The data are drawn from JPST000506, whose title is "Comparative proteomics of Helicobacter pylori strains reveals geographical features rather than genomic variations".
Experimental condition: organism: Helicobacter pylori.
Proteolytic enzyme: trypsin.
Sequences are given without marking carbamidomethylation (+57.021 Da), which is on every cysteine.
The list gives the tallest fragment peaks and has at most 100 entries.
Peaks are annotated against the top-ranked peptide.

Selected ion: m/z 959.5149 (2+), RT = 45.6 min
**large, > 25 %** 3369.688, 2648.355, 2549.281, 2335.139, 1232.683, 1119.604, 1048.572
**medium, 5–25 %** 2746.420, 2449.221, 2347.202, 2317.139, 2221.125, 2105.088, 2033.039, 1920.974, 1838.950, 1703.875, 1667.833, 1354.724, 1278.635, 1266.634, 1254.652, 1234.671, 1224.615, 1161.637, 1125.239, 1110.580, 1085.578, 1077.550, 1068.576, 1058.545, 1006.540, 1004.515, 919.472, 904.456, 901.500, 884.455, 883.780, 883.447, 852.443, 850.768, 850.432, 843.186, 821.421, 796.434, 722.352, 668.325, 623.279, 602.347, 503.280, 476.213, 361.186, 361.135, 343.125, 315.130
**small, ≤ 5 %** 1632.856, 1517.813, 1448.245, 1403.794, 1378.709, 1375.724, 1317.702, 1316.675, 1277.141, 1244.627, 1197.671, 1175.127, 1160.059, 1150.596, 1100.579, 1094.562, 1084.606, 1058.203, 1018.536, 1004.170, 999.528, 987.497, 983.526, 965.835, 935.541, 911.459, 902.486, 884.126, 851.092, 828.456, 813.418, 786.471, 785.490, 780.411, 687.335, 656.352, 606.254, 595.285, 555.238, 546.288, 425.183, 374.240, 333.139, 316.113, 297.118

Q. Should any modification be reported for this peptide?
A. Yes. Modification list: deamidation on N5.

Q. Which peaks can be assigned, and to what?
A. 374.240 (y3); 503.280 (y4); 555.238 (b6-H2O); 602.347 (y5); 668.325 (b7-H2O); 786.471 (y7); 852.443 (y16 2+); 884.455 (y8-NH3); 901.500 (y8); 999.528 (b10-H2O); 1048.572 (y9); 1119.604 (y10); 1232.683 (y11); 1316.675 (b13); 1517.813 (y14); 1632.856 (y15); 1703.875 (y16)

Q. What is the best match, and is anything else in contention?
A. TIADN[+0.9840]GLLAFDALVENLK (prob. 0.95)

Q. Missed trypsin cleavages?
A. No site was missed.

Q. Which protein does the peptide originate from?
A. Nickel-dependent hydrogenase large subunit (EGM89_00825, A0AB74KMF6, Helicobacter pylori), residues 440 to 457; the same sequence is also encoded elsewhere (other genes: 32).

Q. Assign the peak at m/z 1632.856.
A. The annotation at m/z 1632.856 is y15, which stands for the last 15 residues (DNGLLAFDALVENLK), charge 1+.